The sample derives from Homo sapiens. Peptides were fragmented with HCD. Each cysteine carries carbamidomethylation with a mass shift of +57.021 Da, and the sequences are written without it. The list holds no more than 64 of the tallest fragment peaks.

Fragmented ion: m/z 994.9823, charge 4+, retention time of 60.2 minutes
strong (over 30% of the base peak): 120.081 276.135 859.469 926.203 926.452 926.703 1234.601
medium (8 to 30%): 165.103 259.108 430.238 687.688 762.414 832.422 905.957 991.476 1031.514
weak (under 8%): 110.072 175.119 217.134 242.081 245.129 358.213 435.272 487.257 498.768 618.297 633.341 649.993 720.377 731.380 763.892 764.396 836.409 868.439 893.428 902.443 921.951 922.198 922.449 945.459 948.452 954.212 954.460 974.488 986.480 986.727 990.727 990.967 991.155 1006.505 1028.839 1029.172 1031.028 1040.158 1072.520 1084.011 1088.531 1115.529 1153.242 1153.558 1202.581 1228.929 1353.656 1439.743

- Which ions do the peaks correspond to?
  175.119 (y1) | 435.272 (y3) | 762.414 (y6) | 859.469 (y7) | 430.238 (y7²⁺) | 498.768 (y8²⁺) | 1439.743 (y12) | 720.377 (y12²⁺) | 763.892 (y13²⁺) | 832.422 (y14²⁺) | 905.957 (y15²⁺) | 974.488 (y16²⁺) | 649.993 (y16³⁺) | 1031.028 (y17²⁺) | 687.688 (y17³⁺) | 902.443 (y23³⁺) | 945.459 (y24³⁺) | 1028.839 (y26³⁺) | 1115.529 (y28³⁺) | 1234.601 (y31³⁺) | 926.203 (y31⁴⁺) | 276.135 (b2) | 633.341 (b5) | 893.428 (b7) | 1006.505 (b8) | 1084.011 (b18²⁺) | 1040.158 (b26³⁺) | 259.108 (b2-NH3) | 990.727 (precursor-NH3⁴⁺) | 217.134 (internal PF-CO) | 245.129 (internal PF) | 358.213 (internal PFL) | 487.257 (internal PFLE) | 618.297 (internal PFLEM) | 731.380 (internal PFLEMI) | 110.072 (imm H) | 120.081 (imm F) | 764.396 (y13²⁺ iso1) | 926.452 (y31⁴⁺ iso1) | 926.703 (y31⁴⁺ iso2) | 1029.172 (y26³⁺ iso1)

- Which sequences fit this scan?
  1. FQPFLEMIHEAQQAMDIHFHSPAFQHPPTEFIR [0.99]